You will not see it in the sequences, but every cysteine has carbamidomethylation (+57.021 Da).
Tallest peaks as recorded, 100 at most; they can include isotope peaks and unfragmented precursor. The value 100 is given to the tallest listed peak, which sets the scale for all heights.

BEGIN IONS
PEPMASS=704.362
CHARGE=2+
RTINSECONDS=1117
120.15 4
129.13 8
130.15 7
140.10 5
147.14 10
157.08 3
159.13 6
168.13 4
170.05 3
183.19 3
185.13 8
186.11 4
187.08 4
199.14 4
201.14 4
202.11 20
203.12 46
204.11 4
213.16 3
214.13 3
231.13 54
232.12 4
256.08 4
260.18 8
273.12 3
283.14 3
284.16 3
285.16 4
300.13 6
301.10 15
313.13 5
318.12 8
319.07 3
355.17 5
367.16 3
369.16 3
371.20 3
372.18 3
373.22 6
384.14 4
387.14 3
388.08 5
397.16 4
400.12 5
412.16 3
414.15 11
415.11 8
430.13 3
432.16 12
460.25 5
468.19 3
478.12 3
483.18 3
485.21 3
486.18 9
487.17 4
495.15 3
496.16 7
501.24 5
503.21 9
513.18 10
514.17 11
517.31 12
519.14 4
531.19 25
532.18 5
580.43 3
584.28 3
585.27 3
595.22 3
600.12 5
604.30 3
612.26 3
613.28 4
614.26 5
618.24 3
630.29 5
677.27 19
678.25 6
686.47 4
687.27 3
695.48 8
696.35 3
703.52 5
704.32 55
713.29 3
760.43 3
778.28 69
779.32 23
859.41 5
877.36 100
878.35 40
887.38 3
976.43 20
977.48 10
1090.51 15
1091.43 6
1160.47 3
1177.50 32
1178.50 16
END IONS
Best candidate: TESNVVTCGSILK
Confidence: 99%
Modified residues: only the fixed ones; Elemental formula: C58H102N16O22S; Theoretical neutral mass: 1406.7075 Da; Intensity explained: 66%; Bond coverage: 11 of 12; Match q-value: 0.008; Protein: GH21273p (BEST:LD29996, Q9VNA3); Measured neutral mass: 1406.709 Da; Specificity: one end was not made by the enzyme
Fragment ions: {"877.36": "y8", "778.28": "y7", "231.13": "b2", "203.12": "a2", "878.35": "y8 M+1", "1177.50": "y11", "531.19": "b5", "779.32": "y7 M+1", "976.43": "y9", "677.27": "y6", "1178.50": "y11 M+1", "1090.51": "y10", "517.31": "y5", "432.16": "b4", "414.15": "b4-H2O", "514.17": "b5-NH3", "147.14": "y1", "977.48": "y9 M+1", "513.18": "b5-H2O", "503.21": "a5", "695.48": "parent-H2O++", "260.18": "y2", "318.12": "b3", "373.22": "y3", "1091.43": "y10 M+1", "300.13": "b3-H2O", "678.25": "y6 M+1", "355.17": "y3-H2O", "859.41": "y8-H2O", "532.18": "b5 M+1", "630.29": "b6", "460.25": "y4", "613.28": "b6-NH3", "612.26": "b6-H2O", "713.29": "b7-H2O", "760.43": "y7-H2O", "213.16": "b2-H2O"}

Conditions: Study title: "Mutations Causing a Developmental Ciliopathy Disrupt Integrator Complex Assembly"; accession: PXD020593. Species in the dataset: Drosophila melanogaster and Homo sapiens. Sample conditions: strain: S2. Enzymatic digestion was performed using trypsin. MS/MS acquired on Orbitrap Fusion. Fragment m/z values are accurate only to about 0.5.